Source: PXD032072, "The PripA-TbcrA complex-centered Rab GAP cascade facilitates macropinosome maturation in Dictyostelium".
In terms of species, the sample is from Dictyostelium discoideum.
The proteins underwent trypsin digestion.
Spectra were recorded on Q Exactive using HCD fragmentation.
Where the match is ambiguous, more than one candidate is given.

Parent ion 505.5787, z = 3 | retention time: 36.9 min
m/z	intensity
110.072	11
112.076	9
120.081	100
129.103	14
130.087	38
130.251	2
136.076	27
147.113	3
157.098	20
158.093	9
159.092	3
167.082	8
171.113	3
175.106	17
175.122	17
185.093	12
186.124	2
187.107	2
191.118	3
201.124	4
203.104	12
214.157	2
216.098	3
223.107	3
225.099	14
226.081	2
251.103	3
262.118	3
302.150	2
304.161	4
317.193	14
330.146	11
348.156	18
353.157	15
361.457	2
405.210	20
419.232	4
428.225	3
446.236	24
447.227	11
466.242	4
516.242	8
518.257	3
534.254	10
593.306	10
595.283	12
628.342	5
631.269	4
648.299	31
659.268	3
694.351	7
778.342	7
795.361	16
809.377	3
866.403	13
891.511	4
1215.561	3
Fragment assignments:
mz,ion
175.122,y1 +R
304.161,y2 +E
405.210,y3 +T
534.254,y4 +E
648.299,y5 +N
795.361,y6 +F
866.403,y7 +A
1215.561,y10 +SYV
203.104,b2 +TT
158.093,y1-NH3
516.242,y4-H2O
631.269,y5-NH3
778.342,y6-NH3
185.093,b2-H2O
175.106,a2
171.113,int(VA)
223.107,int(SY-CO)
251.103,int(SY)
262.118,int(FN)
330.146,int(PSY-H2O)
348.156,int(PSY)
447.227,int(PSYV)
120.081,Imm-F
136.076,Imm-Y
Proposed peptides:
#1 TTPSYVAFNETER (confidence 99%)
Modifications: none | Chemical formula: C66H99N17O24 | Monoisotopic mass: 1513.7049 Da | Backbone bonds with an ion: 9 of 12 | Protein match: Heat shock cognate 70 kDa protein 2 (hspE-1, Q557E0) | Neutral mass: 1513.714 Da